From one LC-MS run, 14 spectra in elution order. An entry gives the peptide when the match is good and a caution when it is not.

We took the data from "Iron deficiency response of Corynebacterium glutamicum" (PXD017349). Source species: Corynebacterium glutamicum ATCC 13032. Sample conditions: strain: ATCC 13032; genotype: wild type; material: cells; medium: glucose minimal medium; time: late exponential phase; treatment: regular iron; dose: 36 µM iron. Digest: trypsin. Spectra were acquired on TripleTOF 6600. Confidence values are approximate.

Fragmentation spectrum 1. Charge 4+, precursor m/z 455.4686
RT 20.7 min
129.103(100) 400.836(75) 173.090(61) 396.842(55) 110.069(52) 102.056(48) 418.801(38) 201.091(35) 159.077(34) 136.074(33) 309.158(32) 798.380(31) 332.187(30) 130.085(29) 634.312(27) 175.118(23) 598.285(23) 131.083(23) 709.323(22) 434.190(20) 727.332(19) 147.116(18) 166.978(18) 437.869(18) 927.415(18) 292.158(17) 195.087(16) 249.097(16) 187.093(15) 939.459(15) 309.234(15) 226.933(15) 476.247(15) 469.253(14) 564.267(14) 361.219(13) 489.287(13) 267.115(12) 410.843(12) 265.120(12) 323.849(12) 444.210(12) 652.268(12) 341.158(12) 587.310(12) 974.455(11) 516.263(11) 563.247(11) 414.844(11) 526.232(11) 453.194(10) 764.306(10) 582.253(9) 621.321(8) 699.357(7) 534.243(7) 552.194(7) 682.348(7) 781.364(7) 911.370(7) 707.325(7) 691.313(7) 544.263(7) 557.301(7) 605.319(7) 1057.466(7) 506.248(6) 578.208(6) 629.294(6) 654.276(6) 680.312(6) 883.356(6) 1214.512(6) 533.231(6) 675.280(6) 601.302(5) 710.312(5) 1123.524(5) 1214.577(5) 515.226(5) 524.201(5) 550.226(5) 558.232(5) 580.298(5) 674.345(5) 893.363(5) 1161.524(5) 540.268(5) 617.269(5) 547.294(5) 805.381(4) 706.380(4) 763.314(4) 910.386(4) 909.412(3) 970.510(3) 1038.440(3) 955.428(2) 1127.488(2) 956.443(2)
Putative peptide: AEYKLSAEEAEEHGQK
Confidence: near certain
Cleavages seen: 9 of 15 | From protein: Zn-dependent oligopeptidases (Cgl2301, Q8NNA3)
Peak assignments: 332.187 [y3 +GQK] | 469.253 [y4 +H] | 598.285 [y5 +E] | 727.332 [y6 +E] | 798.380 [y7 +A] | 927.415 [y8 +E] | 1127.488 [y10 +AE] | 1214.512 [y11 +S] | 540.268 [y14+++ +YKL] | 605.319 [b5] | 129.103 [y1-H2O] | 130.085 [y1-NH3] | 709.323 [y6-H2O] | 710.312 [y6-NH3] | 909.412 [y8-H2O] | 910.386 [y8-NH3] | 1038.440 [y9-H2O] | 587.310 [b5-H2O] | 674.345 [b6-H2O] | 173.090 [a2] | 102.056 [Imm-E] | 110.069 [Imm-H] | 136.074 [Imm-Y]

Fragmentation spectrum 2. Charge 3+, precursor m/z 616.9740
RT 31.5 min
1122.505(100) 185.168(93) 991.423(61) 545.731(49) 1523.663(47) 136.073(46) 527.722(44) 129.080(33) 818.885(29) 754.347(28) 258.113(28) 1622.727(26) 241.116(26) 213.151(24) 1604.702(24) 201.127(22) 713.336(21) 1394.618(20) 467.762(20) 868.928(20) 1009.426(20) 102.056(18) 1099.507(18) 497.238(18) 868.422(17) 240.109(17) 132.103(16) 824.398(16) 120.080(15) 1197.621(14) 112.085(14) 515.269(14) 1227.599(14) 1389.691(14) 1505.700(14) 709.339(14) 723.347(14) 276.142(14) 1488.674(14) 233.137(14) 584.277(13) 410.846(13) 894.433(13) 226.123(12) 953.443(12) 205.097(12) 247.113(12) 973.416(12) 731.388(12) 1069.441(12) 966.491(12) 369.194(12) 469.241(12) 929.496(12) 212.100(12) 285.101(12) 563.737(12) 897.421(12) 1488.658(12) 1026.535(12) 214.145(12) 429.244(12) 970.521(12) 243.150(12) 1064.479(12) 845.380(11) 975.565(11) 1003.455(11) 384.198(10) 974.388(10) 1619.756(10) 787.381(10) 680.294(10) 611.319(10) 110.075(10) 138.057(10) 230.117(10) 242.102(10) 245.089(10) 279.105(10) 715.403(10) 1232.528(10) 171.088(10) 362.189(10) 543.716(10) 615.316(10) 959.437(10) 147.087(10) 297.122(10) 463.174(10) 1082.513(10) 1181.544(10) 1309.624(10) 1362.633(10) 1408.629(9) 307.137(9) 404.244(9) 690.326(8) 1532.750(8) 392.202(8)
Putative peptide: IVEQTRPQSRDEYDI
Confidence: very likely
Cleavages seen: 6 of 14 | From protein: Ectoine/glycine betaine/proline transporter EctP (ectP, Q79VE0)
Peak assignments: 132.103 [y1 +I] | 1122.505 [y9] | 690.326 [y11++ +TR] | 754.347 [y12++ +Q] | 818.885 [y13++ +E] | 868.422 [y14++ +V] | 1362.633 [y11-NH3] | 1619.756 [y13-NH3] | 467.762 [b8-H2O++] | 185.168 [a2] | 584.277 [int PQSRD] | 102.056 [Imm-E] | 136.073 [Imm-Y] | 868.928 [y14++ 13C]

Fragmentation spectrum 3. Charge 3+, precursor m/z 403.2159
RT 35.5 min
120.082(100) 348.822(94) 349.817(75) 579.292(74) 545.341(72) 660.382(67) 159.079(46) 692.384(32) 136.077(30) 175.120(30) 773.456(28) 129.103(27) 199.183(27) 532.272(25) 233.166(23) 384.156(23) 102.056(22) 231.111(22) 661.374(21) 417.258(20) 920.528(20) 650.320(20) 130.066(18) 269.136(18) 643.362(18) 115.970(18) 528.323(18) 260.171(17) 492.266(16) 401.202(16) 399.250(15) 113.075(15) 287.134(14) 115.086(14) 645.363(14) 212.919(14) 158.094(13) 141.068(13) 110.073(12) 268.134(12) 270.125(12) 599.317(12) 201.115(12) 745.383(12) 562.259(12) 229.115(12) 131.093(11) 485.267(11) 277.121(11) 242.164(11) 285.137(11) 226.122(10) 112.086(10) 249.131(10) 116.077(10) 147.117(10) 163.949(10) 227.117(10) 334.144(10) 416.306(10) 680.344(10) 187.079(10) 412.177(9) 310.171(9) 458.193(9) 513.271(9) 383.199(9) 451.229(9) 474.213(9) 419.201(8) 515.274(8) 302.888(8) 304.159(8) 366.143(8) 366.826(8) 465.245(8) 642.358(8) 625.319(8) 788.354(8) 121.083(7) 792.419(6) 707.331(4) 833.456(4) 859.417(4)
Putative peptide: TGEFIDERIK
Confidence: near certain
Cleavages seen: 7 of 9 | From protein: Transcriptional regulators (Cgl1910, Q8NPA4)
Peak assignments: 147.117 [y1 +K] | 416.306 [y3 +RI] | 545.341 [y4 +E] | 660.382 [y5 +D] | 773.456 [y6 +I] | 920.528 [y7 +F] | 159.079 [b2 +TG] | 129.103 [y1-H2O] | 528.323 [y4-NH3] | 642.358 [y5-H2O] | 141.068 [b2-H2O] | 102.056 [Imm-E] | 120.082 [Imm-F]

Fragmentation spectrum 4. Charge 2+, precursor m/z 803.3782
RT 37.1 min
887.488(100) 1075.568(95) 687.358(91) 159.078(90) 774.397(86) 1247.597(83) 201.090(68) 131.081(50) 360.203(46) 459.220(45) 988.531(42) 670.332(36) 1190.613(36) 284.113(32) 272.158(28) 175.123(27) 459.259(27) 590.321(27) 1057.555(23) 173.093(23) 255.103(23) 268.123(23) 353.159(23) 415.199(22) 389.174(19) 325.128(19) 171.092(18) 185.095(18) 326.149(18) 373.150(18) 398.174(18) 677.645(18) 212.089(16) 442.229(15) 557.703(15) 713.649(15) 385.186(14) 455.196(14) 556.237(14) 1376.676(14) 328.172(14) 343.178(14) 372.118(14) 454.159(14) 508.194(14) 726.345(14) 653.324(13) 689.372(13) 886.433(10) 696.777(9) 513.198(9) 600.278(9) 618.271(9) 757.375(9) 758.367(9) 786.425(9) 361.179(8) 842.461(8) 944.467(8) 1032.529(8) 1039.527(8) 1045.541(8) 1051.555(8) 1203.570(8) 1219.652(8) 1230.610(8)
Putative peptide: SAAEGDSTLSPMVANR
Confidence: near certain
Cleavages seen: 13 of 15 | From protein: Two-component system, response regulators consisting of a CheY-like receiver domain and a HTH DNA-binding domain (Cgl2935, Q8NLK7)
Peak assignments: 175.123 [y1 +R] | 360.203 [y3 +AN] | 459.259 [y4 +V] | 590.321 [y5 +M] | 687.358 [y6 +P] | 774.397 [y7 +S] | 887.488 [y8 +L] | 988.531 [y9 +T] | 1075.568 [y10 +S] | 1190.613 [y11 +D] | 1247.597 [y12 +G] | 1376.676 [y13 +E] | 159.078 [b2 +SA] | 343.178 [y3-NH3] | 670.332 [y6-NH3] | 757.375 [y7-NH3] | 1057.555 [y10-H2O] | 1230.610 [y12-NH3] | 398.174 [b5-H2O] | 513.198 [b6-H2O] | 131.081 [a2] | 173.093 [int AE-CO] | 185.095 [int SP] | 201.090 [int AE] | 328.172 [int PMV]

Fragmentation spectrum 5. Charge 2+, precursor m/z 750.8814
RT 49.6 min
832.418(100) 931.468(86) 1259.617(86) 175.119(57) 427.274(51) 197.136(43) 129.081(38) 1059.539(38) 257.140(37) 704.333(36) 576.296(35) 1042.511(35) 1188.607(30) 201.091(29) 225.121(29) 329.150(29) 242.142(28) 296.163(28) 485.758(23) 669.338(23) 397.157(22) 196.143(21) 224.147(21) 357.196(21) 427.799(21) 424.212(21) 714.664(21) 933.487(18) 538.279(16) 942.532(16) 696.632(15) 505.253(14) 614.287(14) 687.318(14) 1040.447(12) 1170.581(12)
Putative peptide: QLAEQVQQAMAQR
Confidence: near certain
Cleavages seen: 7 of 12 | From protein: DUF3710 domain-containing protein (Cgl1904, Q8NPB0)
Peak assignments: 175.119 [y1 +R] | 505.253 [y4 +MAQ] | 576.296 [y5 +A] | 832.418 [y7 +QQ] | 931.468 [y8 +V] | 1059.539 [y9 +Q] | 1259.617 [y11 +AE] | 687.318 [y6-NH3] | 1042.511 [y9-NH3] | 1170.581 [y10-H2O] | 225.121 [b2-NH3] | 296.163 [b3-NH3] | 424.212 [b4-H2O]

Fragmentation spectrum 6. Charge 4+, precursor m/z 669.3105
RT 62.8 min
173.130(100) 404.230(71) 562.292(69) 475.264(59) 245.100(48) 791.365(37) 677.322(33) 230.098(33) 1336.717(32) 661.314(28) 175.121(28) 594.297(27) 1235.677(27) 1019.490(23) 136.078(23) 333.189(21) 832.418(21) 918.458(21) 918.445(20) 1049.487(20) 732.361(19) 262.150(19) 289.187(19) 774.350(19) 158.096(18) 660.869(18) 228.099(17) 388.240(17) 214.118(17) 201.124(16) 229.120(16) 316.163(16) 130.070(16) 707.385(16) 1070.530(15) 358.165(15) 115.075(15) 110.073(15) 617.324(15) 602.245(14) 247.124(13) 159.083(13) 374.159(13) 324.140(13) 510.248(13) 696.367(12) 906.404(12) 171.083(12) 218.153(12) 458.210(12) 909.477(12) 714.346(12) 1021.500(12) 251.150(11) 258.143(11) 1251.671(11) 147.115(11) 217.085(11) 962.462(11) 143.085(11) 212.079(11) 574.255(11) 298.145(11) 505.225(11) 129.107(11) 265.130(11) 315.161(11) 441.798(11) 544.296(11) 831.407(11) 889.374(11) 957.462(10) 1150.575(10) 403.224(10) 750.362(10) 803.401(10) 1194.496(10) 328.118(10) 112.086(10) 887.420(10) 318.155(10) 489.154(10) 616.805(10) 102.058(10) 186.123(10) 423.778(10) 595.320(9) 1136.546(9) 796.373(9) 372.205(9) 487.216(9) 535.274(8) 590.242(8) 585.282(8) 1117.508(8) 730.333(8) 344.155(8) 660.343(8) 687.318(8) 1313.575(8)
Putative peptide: GGVTSGLSHLHADMYELDNDSAAASR
Confidence: near certain
Cleavages seen: 14 of 25 | From protein: 3-oxoacyl-(Acyl-carrier-protein) synthase (Cgl0836, Q8NS46)
Peak assignments: 175.121 [y1 +R] | 262.150 [y2 +S] | 333.189 [y3 +A] | 404.230 [y4 +A] | 475.264 [y5 +A] | 562.292 [y6 +S] | 677.322 [y7 +D] | 791.365 [y8 +N] | 906.404 [y9 +D] | 1019.490 [y10 +L] | 510.248 [y10++] | 214.118 [b3 +GGV] | 315.161 [b4 +T] | 909.477 [b10] | 616.805 [b13++ +HAD] | 316.163 [y3-NH3] | 774.350 [y8-NH3] | 889.374 [y9-NH3] | 186.123 [a3] | 258.143 [int GVT] | 110.073 [Imm-H] | 112.086 [Imm-R-NH3] | 136.078 [Imm-Y]

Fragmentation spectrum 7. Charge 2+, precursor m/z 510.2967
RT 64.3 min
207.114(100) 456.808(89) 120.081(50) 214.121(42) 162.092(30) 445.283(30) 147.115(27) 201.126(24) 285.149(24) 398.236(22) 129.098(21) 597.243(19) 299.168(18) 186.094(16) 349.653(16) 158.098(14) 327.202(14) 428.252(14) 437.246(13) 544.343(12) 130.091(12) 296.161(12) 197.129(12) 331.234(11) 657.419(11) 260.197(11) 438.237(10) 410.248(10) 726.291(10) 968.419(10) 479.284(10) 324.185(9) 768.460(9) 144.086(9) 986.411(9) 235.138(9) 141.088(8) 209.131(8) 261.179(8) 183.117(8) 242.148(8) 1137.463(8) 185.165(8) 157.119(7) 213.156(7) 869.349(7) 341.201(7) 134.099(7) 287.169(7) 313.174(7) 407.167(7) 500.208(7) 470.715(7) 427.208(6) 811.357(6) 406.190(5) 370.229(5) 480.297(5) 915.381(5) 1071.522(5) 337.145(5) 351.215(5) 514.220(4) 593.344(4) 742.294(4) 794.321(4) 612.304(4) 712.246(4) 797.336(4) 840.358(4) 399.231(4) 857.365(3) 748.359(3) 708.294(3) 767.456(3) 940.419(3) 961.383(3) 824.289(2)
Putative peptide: SFQLVNALK
Confidence: near certain
Cleavages seen: 6 of 8 | From protein: Adenosine 5'-phosphosulfate reductase (cysH, A0AB72VEB9)
Peak assignments: 147.115 [y1 +K] | 260.197 [y2 +L] | 331.234 [y3 +A] | 445.283 [y4 +N] | 544.343 [y5 +V] | 657.419 [y6 +L] | 428.252 [y4-NH3] | 768.460 [y7-NH3] | 207.114 [a2] | 327.202 [int LVN] | 120.081 [Imm-F]

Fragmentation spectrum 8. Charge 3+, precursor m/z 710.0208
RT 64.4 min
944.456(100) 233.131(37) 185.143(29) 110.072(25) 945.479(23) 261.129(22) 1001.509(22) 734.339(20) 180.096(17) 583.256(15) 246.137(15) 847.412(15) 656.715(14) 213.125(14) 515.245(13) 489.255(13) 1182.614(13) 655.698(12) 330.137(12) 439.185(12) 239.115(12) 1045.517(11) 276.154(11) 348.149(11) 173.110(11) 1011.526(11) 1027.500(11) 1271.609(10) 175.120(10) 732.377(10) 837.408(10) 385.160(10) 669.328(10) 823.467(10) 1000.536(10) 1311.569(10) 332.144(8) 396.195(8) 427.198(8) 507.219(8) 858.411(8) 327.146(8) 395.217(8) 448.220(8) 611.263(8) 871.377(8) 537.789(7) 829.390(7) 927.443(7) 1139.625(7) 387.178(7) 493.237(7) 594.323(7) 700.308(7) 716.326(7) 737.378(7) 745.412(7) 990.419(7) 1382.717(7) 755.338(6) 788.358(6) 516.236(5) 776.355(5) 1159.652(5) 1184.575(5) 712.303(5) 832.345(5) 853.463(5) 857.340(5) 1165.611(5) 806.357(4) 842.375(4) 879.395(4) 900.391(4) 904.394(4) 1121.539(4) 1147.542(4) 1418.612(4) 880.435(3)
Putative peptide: VLPYSWAEHTPLSNQETR
Confidence: very likely
Cleavages seen: 5 of 17 | From protein: Isoleucine--tRNA ligase (ileS, Q8NNP0)
Peak assignments: 175.120 [y1 +R] | 734.339 [y6] | 847.412 [y7 +L] | 944.456 [y8 +P] | 1045.517 [y9 +T] | 1184.575 [b10] | 515.245 [y4-H2O] | 516.236 [y4-NH3] | 716.326 [y6-H2O] | 927.443 [y8-NH3] | 1027.500 [y9-H2O] | 776.355 [y13-NH3++] | 732.377 [b13-H2O++] | 110.072 [Imm-H]

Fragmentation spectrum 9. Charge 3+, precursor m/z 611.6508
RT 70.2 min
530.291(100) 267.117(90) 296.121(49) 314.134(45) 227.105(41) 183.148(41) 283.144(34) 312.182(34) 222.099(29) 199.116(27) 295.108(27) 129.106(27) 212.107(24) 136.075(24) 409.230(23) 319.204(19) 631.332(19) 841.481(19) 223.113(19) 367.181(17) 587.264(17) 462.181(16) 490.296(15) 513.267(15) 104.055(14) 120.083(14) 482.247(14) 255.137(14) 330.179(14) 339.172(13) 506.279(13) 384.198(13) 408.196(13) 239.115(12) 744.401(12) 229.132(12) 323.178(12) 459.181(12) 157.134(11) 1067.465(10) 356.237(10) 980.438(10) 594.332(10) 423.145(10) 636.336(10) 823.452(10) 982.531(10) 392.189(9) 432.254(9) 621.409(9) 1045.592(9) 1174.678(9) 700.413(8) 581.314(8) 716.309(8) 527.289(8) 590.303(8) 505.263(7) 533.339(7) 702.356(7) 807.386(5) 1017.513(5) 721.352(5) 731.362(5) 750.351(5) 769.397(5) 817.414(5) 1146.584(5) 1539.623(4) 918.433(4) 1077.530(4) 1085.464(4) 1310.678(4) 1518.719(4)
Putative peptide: MYIPESIGTPLTPNATK
Confidence: very likely
Cleavages seen: 6 of 16 | From protein: Formate-dependent phosphoribosylglycinamide formyltransferase (purT, Q8NM23)
Peak assignments: 319.204 [y3 +ATK] | 530.291 [y5 +PN] | 631.332 [y6 +T] | 841.481 [y8 +PL] | 295.108 [b2 +MY] | 408.196 [b3 +I] | 513.267 [y5-NH3] | 823.452 [y8-H2O] | 982.531 [y10-NH3] | 1310.678 [y13-H2O] | 267.117 [a2] | 296.121 [int PES-H2O] | 314.134 [int PES] | 104.055 [Imm-M] | 136.075 [Imm-Y]

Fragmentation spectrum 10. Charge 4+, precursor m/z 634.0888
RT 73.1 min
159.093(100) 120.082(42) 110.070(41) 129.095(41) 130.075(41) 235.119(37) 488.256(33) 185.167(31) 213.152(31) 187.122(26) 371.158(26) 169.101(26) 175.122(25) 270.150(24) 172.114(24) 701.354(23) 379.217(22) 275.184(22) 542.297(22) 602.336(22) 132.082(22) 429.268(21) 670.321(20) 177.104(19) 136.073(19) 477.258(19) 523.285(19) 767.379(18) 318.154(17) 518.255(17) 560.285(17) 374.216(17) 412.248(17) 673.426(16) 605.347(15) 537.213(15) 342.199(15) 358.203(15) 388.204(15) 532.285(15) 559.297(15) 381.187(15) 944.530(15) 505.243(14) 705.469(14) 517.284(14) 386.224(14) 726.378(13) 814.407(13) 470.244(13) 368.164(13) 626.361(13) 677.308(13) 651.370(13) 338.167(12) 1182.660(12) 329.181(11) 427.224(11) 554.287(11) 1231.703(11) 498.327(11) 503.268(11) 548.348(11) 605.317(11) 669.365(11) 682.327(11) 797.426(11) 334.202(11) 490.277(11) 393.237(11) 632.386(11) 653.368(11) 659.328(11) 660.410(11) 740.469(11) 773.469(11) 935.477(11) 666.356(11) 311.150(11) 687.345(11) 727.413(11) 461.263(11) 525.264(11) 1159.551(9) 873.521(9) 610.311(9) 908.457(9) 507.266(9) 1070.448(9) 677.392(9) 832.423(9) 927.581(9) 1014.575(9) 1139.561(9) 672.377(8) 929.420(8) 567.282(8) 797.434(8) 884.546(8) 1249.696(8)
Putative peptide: VLGFDGKPVPHTLVEAWQANAAGR
Confidence: very likely
Cleavages seen: 6 of 23 | From protein: Protocatechuate 3,4-dioxygenase beta subunit (Cgl2398, Q8NN15)
Peak assignments: 175.122 [y1 +R] | 374.216 [y4 +AAG] | 488.256 [y5 +N] | 559.297 [y6 +A] | 687.345 [y7 +Q] | 532.285 [b5] | 670.321 [y7-NH3] | 797.426 [b8-NH3] | 672.377 [b13-H2O++] | 185.167 [a2] | 110.070 [Imm-H] | 120.082 [Imm-F] | 159.093 [Imm-W]

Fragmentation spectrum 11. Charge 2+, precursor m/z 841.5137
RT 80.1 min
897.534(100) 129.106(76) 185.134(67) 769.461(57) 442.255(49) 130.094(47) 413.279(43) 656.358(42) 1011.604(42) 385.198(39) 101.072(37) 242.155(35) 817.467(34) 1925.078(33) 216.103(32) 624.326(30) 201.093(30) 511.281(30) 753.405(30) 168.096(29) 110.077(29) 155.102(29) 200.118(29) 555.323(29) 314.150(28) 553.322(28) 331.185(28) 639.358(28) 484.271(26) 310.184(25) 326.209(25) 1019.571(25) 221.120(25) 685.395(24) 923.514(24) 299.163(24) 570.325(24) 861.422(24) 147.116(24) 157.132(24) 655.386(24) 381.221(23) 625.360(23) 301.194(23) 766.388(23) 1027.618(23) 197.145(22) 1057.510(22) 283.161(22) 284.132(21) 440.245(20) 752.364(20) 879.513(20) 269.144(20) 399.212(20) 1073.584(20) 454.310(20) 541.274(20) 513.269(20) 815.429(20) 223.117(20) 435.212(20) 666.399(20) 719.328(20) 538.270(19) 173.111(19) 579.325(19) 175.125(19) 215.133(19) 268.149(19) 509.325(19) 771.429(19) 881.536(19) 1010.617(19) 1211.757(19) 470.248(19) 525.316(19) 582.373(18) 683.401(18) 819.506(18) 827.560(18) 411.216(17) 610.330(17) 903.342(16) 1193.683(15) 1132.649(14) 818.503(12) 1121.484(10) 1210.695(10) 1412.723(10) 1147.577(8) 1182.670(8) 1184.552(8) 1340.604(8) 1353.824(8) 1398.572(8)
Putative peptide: KGAALNTIQIAELLVK
Confidence: very likely
Cleavages seen: 4 of 15 | From protein: Aspartate-semialdehyde dehydrogenase (asd, P0C1D8)
Peak assignments: 555.323 [b6] | 769.461 [b8 +TI] | 1010.617 [b10 +QI] | 1210.695 [b12 +AE] | 310.184 [b4-H2O] | 639.358 [b7-NH3] | 879.513 [b9-H2O] | 101.072 [Imm-Q]

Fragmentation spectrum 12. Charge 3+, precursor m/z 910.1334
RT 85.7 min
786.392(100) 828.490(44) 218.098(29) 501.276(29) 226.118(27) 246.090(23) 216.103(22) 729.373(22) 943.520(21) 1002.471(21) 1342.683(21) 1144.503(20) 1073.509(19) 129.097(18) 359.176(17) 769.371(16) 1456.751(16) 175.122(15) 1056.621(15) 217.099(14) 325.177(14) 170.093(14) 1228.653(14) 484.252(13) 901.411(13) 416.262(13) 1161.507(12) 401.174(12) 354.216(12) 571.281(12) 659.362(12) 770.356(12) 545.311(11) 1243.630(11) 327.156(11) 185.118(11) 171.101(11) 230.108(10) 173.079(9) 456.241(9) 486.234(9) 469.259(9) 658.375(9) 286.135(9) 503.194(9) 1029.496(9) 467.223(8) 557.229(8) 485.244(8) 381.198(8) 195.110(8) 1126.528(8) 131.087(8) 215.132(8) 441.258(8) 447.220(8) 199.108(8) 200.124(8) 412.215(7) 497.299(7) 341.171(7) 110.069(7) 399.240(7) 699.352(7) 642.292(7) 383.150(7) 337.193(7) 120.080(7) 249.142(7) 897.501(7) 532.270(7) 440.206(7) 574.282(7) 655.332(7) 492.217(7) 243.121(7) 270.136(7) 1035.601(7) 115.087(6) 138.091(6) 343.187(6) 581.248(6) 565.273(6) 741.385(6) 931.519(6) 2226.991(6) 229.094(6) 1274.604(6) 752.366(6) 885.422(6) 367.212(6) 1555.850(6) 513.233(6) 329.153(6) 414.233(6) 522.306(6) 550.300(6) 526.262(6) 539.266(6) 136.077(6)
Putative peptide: TNFEVNDPQKVLDGDIDGLLEAGIR
Confidence: very likely
Cleavages seen: 11 of 24 | From protein: Peptide chain release factor 2 (prfB, Q8NS78)
Peak assignments: 175.122 [y1 +R] | 416.262 [y4 +AGI] | 545.311 [y5 +E] | 658.375 [y6 +L] | 828.490 [y8 +GL] | 943.520 [y9 +D] | 1056.621 [y10 +I] | 1228.653 [y12 +GD] | 1456.751 [y14 +LD] | 1555.850 [y15 +V] | 492.217 [b4] | 399.240 [y4-NH3] | 200.124 [y4-NH3++] | 897.501 [y17-H2O++] | 120.080 [Imm-F]

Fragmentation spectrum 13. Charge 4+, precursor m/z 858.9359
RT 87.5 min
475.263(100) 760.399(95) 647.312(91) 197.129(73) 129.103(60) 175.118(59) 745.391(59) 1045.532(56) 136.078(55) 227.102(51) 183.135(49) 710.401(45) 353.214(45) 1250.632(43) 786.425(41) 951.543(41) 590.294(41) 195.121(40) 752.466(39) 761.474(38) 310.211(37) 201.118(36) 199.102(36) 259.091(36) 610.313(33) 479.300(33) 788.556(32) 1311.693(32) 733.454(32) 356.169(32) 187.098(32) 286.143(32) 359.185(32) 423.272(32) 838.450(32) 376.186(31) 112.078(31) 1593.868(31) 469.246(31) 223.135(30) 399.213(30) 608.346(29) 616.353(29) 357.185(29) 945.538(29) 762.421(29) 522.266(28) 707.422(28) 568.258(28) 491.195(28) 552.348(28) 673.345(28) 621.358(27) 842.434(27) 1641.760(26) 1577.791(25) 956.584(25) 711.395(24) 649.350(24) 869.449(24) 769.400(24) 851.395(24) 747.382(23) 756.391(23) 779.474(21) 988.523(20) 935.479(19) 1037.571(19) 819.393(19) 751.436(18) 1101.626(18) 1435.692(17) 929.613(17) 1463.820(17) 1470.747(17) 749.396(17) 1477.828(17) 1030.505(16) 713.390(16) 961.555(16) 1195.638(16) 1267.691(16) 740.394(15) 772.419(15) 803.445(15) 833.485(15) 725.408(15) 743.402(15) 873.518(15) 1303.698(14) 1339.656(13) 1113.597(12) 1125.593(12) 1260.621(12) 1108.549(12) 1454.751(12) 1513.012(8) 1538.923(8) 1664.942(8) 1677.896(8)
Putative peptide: AKPVLLEPIM(+15.99)SVEITTPEEYMGEVIGDVNSR
Confidence: likely
Competing matches: AKPVLLEPIMSVEITTPEEYM(+15.99)GEVIGDVNSR [long shot]
From protein: Elongation factor G (fusA, Q8NT19)
Peak assignments (first sequence): 175.118 [y1 +R] | 475.263 [y4 +VNS] | 590.294 [y5 +D] | 647.312 [y6 +G] | 760.399 [y7 +I] | 988.523 [y9 +EV] | 1045.532 [y10 +G] | 1339.656 [y12 +YM] | 842.434 [y8-NH3] | 733.454 [b7-H2O] | 1470.747 [b27-H2O++] | 1577.791 [b29-NH3++] | 286.143 [int GEV] | 136.078 [Imm-Y]

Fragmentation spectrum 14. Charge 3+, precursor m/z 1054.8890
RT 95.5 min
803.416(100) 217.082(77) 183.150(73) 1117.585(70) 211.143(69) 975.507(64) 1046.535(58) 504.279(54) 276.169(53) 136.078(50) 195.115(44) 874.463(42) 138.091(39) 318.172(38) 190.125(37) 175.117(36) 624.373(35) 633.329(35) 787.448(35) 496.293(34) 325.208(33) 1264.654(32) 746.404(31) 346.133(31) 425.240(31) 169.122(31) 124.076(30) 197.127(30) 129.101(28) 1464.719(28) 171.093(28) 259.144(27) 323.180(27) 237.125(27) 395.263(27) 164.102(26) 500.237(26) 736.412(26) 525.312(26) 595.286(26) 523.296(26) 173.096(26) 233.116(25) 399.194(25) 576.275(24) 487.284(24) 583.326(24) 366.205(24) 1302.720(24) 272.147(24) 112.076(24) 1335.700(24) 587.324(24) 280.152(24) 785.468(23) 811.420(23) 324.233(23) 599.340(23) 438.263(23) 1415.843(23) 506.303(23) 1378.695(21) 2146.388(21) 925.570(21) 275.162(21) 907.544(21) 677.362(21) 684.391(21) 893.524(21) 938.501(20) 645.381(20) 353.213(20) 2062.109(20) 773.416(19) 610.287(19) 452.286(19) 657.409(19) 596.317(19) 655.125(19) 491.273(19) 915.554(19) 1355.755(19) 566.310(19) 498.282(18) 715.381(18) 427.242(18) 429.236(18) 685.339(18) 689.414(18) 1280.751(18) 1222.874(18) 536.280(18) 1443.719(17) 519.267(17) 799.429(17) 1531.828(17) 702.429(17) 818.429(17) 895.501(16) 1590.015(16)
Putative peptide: TDEAPLLATYSLKPVVEAFAATAGIEVETR
Confidence: near certain
Cleavages seen: 15 of 29 | From protein: Isocitrate dehydrogenase [NADP] (icd, P50216)
Peak assignments: 175.117 [y1 +R] | 276.169 [y2 +T] | 504.279 [y4 +VE] | 633.329 [y5 +E] | 746.404 [y6 +I] | 803.416 [y7 +G] | 874.463 [y8 +A] | 975.507 [y9 +T] | 1046.535 [y10 +A] | 1117.585 [y11 +A] | 1264.654 [y12 +F] | 1335.700 [y13 +A] | 1464.719 [y14 +E] | 217.082 [b2 +TD] | 811.420 [b8] | 259.144 [y2-NH3] | 395.263 [int APLL] | 425.240 [int PVVE] | 136.078 [Imm-Y]